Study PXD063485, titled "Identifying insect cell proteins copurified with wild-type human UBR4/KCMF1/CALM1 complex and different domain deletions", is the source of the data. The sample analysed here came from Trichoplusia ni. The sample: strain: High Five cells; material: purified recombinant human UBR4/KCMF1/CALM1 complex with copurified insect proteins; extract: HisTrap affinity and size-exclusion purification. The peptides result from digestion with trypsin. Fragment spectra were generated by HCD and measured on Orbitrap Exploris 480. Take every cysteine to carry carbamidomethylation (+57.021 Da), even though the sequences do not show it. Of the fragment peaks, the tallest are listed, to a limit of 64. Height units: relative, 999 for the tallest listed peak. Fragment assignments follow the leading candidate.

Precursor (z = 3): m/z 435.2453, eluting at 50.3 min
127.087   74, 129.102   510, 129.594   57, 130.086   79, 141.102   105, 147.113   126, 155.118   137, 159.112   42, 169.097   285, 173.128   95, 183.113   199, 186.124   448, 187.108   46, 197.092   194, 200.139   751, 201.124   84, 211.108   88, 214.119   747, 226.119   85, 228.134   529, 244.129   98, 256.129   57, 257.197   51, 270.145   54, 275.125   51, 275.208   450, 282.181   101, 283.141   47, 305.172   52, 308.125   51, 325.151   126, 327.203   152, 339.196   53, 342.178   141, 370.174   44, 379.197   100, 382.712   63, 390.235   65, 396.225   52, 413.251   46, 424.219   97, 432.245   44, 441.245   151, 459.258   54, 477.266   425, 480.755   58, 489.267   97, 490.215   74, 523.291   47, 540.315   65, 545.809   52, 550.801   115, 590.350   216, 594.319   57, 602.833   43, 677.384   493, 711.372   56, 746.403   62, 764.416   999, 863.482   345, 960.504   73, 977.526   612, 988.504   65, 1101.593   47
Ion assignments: 764.416 y7 | 200.139 NI-28 internal | 214.119 b2 | 977.526 y9 | 228.134 NI internal | 129.102 y1-18 | 677.384 y6 | 275.208 y2 | 186.124 a2 | 477.266 y4 | 863.482 y8 | 590.350 y5 | 183.113 SL-18 internal | 197.092 b2-17 | 327.203 b3 | 441.245 b4 | 342.178 NIN internal | 147.113 y1 | 244.129 DK internal | 489.267 y9^2 | 424.219 b4-17 | 173.128 SL-28 internal | 201.124 SL internal | 130.086 y1-17 | 960.504 y9-17 | 540.315 b5 | 390.235 y3 | 382.712 y7^2 | 746.403 y7-18 | 480.755 y9-17^2 | 594.319 y11-17^2 | 129.594 y2-17^2 | 459.258 y4-18 | 339.196 y6^2 | 545.809 y10^2 | 257.197 y2-18 | 523.291 b5-17 | 413.251 a4 | 187.108 y3-17^2 | 432.245 y8^2 | 602.833 y11^2
ID: VNINVSSLSDKK [99%]
Elemental formula: C55H98N16O20
Precursor mass error: -0.2 ppm
Bond coverage: 11 of 11
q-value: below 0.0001
Precursor neutral mass: 1302.714 Da